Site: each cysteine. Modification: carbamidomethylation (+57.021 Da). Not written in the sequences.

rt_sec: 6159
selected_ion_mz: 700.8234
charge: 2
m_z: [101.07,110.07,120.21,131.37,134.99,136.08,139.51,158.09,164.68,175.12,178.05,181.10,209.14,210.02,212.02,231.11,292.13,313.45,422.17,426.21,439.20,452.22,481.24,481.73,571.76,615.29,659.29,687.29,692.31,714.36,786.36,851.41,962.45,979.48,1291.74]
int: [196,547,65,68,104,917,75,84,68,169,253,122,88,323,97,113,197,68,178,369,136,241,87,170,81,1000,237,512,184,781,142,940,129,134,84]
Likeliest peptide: [Gln->pyro-Glu]-QFYQHVYNYR
Estimated confidence: 99%
Modifications: cyclisation to pyroglutamate on the N-terminus; Precursor mass error: +0.9 ppm; Bonds covered: 6 of 9; Source protein: Putative thiosulfate sulfurtransferase, mitochondrial (C4B63_18g165, A0A2V2VMV5); Species: Trypanosoma cruzi; Residues the ladder does not order: Q1-Y3, N8-Y9
Assignments: 615.29 y4 | 851.41 y6 | 136.08 immonium Y | 714.36 y5 | 110.07 immonium H | 687.29 b5 | 426.21 y6++ | 452.22 y3 | 659.29 a5 | 292.13 internal YQ | 101.07 immonium Q | 692.31 prec-NH3++ | 422.17 b3 | 481.73 y7-NH3++ | 175.12 y1 | 786.36 b6 | 439.20 internal FYQ | 979.48 y7 | 962.45 y7-NH3 | 231.11 a2 | 158.09 y1-NH3

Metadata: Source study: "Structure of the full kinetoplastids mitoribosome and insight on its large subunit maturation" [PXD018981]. Species in the dataset: Leishmania tarentolae and Trypanosoma cruzi cruzi. The peptides come from proteins digested with trypsin. Data acquired on Q Exactive.